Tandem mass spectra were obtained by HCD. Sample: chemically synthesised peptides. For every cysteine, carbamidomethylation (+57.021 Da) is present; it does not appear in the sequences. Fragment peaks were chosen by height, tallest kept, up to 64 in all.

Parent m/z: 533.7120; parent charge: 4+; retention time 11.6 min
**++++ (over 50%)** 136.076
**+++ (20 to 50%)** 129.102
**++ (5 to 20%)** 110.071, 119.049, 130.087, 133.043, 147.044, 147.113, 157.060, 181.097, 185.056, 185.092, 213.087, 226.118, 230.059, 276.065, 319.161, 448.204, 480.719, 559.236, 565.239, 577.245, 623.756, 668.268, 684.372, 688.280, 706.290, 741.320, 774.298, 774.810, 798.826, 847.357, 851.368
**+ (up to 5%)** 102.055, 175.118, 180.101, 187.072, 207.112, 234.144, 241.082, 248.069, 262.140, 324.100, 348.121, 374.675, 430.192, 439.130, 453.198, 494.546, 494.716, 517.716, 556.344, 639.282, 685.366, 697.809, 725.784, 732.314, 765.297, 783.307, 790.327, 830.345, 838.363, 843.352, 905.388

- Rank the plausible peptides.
  YCDPDSHREEHEEEGDK [firm, 99%]

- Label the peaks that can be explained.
  147.113 y1; 262.140 y2; 319.161 y3; 448.204 y4; 577.245 y5; 706.290 y6; 843.352 y7; 697.809 y11²⁺; 741.320 y12²⁺; 494.546 y12³⁺; 798.826 y13²⁺; 847.357 y14²⁺; 565.239 y14³⁺; 324.100 b2; 439.130 b3; 129.102 y1-H2O; 130.087 y1-NH3; 430.192 y4-H2O; 559.236 y5-H2O; 688.280 y6-H2O; 732.314 y12-H2O²⁺; 790.327 y13-NH3²⁺; 838.363 y14-H2O²⁺; 185.092 internal-DP-CO; 187.072 internal-EG; 213.087 internal-DP; 248.069 internal-CD-CO; 276.065 internal-CD; 102.055 imm E; 110.071 imm H; 133.043 imm C(cam); 136.076 imm Y

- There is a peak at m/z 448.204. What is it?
  Ion y4 is the peak at m/z 448.204: the last 4 residues (EGDK), charge 1+.

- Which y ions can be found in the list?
  y1, y2, y3, y4, y5, y6, y7, y11, y12, y13 and y14.

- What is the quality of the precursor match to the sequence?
  The theoretical value, m/z 533.7119, yields a relative error of +0.2 ppm.

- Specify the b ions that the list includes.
  b2 and b3.